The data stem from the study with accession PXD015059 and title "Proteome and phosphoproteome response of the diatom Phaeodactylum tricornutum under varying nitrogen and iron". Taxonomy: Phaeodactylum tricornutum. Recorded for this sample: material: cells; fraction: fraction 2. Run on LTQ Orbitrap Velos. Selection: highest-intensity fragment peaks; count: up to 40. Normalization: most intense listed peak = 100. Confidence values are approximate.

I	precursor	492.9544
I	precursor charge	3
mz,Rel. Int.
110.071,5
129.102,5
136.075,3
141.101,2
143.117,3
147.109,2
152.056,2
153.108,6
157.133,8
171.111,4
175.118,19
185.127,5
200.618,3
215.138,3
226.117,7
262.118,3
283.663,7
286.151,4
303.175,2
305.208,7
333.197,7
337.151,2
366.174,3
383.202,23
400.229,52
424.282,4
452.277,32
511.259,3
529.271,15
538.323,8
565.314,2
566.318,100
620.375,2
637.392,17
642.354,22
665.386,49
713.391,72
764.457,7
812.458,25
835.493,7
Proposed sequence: (itraq8)-FNVVALEPQR
Certainty: 0.99
Formula: C60[13C]7H109N18[15N]O18
Theoretical neutral mass: 1475.8403 Da
Share of listed intensity explained: 90%
Observed mass: 1475.841 Da
Labelled peaks: [(143.117, "int(VA-CO)"), (157.133, "int(AL-CO)"), (171.111, "int(VA)"), (175.118, "y1"), (185.127, "int(AL)"), (200.618, "y3^2"), (226.117, "int(PQ)"), (286.151, "y2-NH3"), (303.175, "y2"), (305.208, "tag ion"), (383.202, "y3-NH3"), (400.229, "y3"), (424.282, "a1"), (452.277, "b1"), (511.259, "y4-H2O"), (529.271, "y4"), (538.323, "a2"), (566.318, "b2"), (637.392, "a3"), (642.354, "y5"), (665.386, "b3"), (713.391, "y6"), (764.457, "b4"), (812.458, "y7"), (835.493, "b5")]